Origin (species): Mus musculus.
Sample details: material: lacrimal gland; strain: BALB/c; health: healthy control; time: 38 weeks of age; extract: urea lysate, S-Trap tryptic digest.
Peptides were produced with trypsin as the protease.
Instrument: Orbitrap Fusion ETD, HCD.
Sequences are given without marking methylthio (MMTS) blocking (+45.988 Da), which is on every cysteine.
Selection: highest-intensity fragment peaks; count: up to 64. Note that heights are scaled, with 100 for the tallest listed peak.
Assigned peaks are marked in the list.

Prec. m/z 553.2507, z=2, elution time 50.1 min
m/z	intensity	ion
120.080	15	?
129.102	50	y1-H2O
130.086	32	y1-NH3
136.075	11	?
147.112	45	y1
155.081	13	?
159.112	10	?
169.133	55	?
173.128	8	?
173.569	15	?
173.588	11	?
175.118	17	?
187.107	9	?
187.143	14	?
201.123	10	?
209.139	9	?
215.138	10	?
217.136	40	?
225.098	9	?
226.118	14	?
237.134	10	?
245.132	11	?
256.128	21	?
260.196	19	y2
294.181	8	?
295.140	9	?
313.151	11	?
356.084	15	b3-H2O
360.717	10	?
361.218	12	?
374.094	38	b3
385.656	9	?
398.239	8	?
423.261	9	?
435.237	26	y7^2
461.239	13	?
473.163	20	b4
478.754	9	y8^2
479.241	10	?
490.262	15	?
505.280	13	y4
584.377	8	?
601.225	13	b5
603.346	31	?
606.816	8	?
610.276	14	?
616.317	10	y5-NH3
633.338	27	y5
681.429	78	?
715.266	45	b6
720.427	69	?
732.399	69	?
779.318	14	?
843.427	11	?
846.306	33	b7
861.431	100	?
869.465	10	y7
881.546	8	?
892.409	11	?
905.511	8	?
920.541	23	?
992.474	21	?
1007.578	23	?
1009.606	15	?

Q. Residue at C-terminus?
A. Lysine, K.

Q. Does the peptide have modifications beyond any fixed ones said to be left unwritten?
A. No, there is none to report.

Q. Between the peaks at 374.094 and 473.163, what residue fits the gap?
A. gap=99.069; residue=valine (V); residue mass=99.068

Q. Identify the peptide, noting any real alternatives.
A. CSHVQNMIK
Est. probability: 99%

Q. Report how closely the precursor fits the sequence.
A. Theoretical m/z = 553.2512, thus error = -0.9 ppm.

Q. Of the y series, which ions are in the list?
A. y1, y2, y4, y5, y7 and y8.

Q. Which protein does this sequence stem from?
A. Large ribosomal subunit protein uL6 (Rpl9, P51410), residues 74 to 82 (not unique: other genes encoding it, 1).